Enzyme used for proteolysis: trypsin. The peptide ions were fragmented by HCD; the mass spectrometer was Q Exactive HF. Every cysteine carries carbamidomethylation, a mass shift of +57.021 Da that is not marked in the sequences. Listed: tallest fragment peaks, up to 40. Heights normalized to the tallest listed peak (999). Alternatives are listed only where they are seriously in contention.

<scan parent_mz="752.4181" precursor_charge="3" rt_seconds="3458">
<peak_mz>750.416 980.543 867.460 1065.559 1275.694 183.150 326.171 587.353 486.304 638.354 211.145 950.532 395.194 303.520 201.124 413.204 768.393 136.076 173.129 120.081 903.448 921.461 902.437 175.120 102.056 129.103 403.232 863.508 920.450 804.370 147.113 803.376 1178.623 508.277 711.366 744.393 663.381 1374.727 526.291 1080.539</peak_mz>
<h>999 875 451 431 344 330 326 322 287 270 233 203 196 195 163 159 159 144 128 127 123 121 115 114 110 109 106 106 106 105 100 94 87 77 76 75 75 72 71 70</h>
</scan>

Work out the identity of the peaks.
175.120 (y1 +R), 486.304 (y4 +PIT), 587.353 (y5 +T), 750.416 (y6 +Y), 863.508 (y7 +I), 950.532 (y8 +S), 1065.559 (y9 +D), 1275.694 (y11 +PI), 638.354 (y11^2), 711.366 (b6), 768.393 (b7 +G), 867.460 (b8 +V), 980.543 (b9 +I), 1374.727 (b13-H2O), 173.129 (internal-SI-CO), 183.150 (internal-PI-CO), 201.124 (internal-SI), 211.145 (internal-PI), 326.171 (internal-PID), 413.204 (internal-PIDS), 526.291 (internal-PIDSI), 102.056 (immonium E), 136.076 (immonium Y)

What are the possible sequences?
KEDQPIGVIPIDSIYTPITR, probability 0.99